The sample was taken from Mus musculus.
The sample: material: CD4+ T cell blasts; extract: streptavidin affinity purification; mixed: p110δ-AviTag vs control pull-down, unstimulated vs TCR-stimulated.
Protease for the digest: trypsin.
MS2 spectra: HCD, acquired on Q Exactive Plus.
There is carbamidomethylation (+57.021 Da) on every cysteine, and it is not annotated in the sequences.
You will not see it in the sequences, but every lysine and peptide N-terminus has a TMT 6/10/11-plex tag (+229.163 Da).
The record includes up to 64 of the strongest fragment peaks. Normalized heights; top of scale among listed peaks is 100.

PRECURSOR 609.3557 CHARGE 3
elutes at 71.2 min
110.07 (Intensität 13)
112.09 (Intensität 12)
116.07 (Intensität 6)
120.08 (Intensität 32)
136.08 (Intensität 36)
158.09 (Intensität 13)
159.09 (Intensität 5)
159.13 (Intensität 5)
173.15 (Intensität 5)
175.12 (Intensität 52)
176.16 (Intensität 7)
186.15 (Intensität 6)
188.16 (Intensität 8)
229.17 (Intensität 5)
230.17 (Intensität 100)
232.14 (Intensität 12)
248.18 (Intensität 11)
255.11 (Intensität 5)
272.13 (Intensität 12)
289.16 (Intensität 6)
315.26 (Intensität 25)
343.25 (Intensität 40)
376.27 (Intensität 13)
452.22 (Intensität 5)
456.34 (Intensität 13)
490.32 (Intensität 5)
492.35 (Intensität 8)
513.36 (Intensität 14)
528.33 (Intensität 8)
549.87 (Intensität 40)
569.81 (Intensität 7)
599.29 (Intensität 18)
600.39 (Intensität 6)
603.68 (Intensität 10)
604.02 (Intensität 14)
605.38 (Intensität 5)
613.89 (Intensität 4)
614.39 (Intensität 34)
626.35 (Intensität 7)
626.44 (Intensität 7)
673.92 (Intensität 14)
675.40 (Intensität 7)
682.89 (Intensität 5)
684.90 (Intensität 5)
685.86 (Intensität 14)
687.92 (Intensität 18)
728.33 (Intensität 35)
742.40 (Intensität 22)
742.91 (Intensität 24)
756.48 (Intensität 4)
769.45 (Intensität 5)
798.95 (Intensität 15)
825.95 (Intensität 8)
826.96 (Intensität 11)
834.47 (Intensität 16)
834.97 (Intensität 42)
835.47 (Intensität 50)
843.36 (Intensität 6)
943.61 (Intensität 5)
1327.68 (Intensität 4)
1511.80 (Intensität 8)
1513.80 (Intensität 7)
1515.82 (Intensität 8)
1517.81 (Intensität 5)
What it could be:
- IIGLKDEFYNR, 99%
Matched intensity: 64%
Measured neutral mass: 1825.045 Da
Stretches of unproven order: none
Matched peaks: whole tag = 230.17, y1 = 175.12, b6 2+ = 549.87, b1 = 343.25, Imm-Y = 136.08, y5 = 728.33, b7 2+ = 614.39, Imm-F = 120.08, a1 = 315.26, y10 2+ 13C = 742.91, y10 2+ = 742.40, y4 = 599.29, b8 2+ = 687.92, y9 2+ = 685.86, b3 = 513.36, precursor-NH3 3+ 13C = 604.02, b2 = 456.34, y1-NH3 = 158.09, y2-NH3 = 272.13, Imm-R-NH3 = 112.09, precursor-NH3 3+ = 603.68, b5 2+ = 492.35, b4 = 626.44, y6 = 843.36, y2 = 289.16, b7-H2O 2+ = 605.38, b9 2+ = 769.45, y3 = 452.22